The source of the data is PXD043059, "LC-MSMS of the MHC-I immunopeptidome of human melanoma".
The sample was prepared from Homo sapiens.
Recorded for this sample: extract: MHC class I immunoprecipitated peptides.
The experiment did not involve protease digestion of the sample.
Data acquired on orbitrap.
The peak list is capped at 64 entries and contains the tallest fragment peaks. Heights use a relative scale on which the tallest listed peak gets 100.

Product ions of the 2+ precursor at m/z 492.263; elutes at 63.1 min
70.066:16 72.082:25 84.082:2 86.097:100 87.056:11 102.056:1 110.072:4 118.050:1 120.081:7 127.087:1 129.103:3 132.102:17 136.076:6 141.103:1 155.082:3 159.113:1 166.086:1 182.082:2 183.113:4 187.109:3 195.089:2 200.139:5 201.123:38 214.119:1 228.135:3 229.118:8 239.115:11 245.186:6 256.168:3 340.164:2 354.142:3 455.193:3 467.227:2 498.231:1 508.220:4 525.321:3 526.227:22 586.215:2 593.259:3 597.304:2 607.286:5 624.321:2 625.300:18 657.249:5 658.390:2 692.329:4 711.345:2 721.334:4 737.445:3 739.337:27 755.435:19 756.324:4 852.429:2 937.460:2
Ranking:
* THTDAVNLL: 99%
Modifications: none; From protein: Tyrosine-protein phosphatase non-receptor type 13 (PTPN13, Q12923); Location: 1846-1854; Protein's organism: Homo sapiens; Measured neutral mass: 982.511 Da; Stretches of unproven order: T1-H2
Marked peaks:
72.082,Imm-V
86.097,Imm-L/I
87.056,Imm-N
110.072,Imm-H
132.102,y1
200.139,int(NL-CO)
214.119,int(VN)
228.135,int(NL)
239.115,b2
245.186,y2
340.164,b3
354.142,int(HTD)
455.193,b4
498.231,a5
508.220,b5-H2O
526.227,b5
597.304,a6
607.286,b6-H2O
625.300,b6
711.345,a7
721.334,b7-H2O
739.337,b7
852.429,b8